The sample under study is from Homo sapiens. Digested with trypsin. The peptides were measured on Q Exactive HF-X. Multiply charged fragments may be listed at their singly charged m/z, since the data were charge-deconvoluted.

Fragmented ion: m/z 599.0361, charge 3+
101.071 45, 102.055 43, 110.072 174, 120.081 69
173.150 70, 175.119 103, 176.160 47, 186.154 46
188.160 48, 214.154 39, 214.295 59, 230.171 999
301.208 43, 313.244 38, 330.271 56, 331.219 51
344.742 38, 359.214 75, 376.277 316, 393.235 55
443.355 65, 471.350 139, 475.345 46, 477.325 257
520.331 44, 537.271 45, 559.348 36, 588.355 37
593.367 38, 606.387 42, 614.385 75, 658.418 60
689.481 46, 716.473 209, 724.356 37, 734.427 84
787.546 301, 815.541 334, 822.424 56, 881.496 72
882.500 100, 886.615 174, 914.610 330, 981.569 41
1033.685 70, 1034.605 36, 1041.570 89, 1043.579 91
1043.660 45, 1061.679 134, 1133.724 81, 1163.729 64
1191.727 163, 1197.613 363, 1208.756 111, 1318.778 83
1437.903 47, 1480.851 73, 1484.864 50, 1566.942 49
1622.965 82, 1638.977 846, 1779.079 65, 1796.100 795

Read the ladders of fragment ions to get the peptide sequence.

In neutral form, the 3+ precursor at m/z 599.0361 has a mass of 1794.086 Da.

Reading from the C-terminal end, the y series starts at water plus a proton (19.018):
y1 376.277: +357.259 = K(+229.16)
y2 477.325: +101.048 = T
y4 734.427: +257.102 = a gap that could be A + W, or C(+57.02) + P, or E + Q
y5 881.496: +147.069 = F
Step from the last y ion to MH+: 913.60 = an unassigned stretch

The b series is read from the N-terminus and starts from a proton (1.007):
b1 359.214: +358.207 = E with the terminal +229.16
b2 716.473: +357.259 = K(+229.16)
b3 815.541: +99.068 = V
b4 914.610: +99.069 = V
b5 1061.679: +147.069 = F
b7 1318.778: +257.099 = a gap that could be A + W, or C(+57.02) + P, or E + Q
From: last b ion; to: whole peptide (MH+ - H2O); difference: 458.31 = a gap that could be K(+229.16) + T

The steps fix (tmt)-EK(tmt)VVF(257.099 Da)TK(tmt), where a mass stands for residues that they leave open.

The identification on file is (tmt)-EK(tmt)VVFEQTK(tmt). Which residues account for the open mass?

The gap of 257.099 is EQ, calculated 257.101.
The whole peptide comes to 1794.086 Da, against 1794.086 measured.

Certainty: 0.99
Ion assignments:
- Imm-Q, 101.071
- Imm-E, 102.055
- Imm-F, 120.081
- cleaved tag, 230.171
- a1, 331.219
- b1, 359.214
- y1, 376.277
- y2, 477.325
- y3-NH3, 588.355
- parent-NH3+++, 593.367
- b2, 716.473
- y4, 734.427
- a3, 787.546
- b3, 815.541
- y5, 881.496
- a4, 886.615
- b4, 914.610
- a5, 1033.685
- b5-H2O, 1043.660
- b5, 1061.679
- b7, 1318.778